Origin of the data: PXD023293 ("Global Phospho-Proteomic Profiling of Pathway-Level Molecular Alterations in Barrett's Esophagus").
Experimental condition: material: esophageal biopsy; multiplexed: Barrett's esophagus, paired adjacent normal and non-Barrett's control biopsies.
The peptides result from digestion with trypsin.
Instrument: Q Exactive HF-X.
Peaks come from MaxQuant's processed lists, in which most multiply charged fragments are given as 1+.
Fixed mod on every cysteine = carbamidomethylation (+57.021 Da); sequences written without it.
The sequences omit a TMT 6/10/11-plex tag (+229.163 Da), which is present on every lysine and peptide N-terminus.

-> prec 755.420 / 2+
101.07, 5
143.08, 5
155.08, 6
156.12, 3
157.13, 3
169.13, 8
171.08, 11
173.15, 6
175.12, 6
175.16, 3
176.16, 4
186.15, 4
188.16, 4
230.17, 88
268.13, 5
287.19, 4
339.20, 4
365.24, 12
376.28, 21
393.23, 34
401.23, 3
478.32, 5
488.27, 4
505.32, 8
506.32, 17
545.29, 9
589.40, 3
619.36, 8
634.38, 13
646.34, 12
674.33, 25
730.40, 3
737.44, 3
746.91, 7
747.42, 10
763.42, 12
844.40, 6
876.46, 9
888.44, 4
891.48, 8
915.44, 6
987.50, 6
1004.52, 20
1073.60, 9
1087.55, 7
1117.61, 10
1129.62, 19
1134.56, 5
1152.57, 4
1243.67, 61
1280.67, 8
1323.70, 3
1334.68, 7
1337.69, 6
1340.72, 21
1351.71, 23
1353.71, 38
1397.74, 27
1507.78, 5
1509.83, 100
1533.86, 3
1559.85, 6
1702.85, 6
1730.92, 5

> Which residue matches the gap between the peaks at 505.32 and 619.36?
The interval measures 114.04 and matches asparagine (N), residue mass 114.04.

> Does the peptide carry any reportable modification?
None.

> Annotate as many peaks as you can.
376.28 is y1 | 505.32 is y2 | 619.36 is y3 | 747.42 is y4 | 876.46 is y5 | 1004.52 is y6 | 1117.61 is y7 | 393.23 is b1 | 506.32 is b2 | 634.38 is b3 | 763.42 is b4 | 891.48 is b5 | 1134.56 is b7 | 730.40 is y4-NH3 | 365.24 is a1 | 478.32 is a2 | 746.91 is precursor-NH3²⁺ | 1509.83 is precursor | 101.07 is imm Q | 230.17 is intact tag

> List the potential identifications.
YIQEQNEK
Confidence in the match: very strong

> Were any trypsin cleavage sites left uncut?
No site was missed.

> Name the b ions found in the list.
b1, b2, b3, b4, b5 and b7.

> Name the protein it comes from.
Golgin subfamily A member 7 (GOLGA7, Q7Z5G4), residues 96 to 103; number of other genes with the same peptide: 1.

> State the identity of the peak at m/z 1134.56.
The signal at m/z 1134.56 is annotated b7: the first 7 residues (YIQEQNE), charge 1+.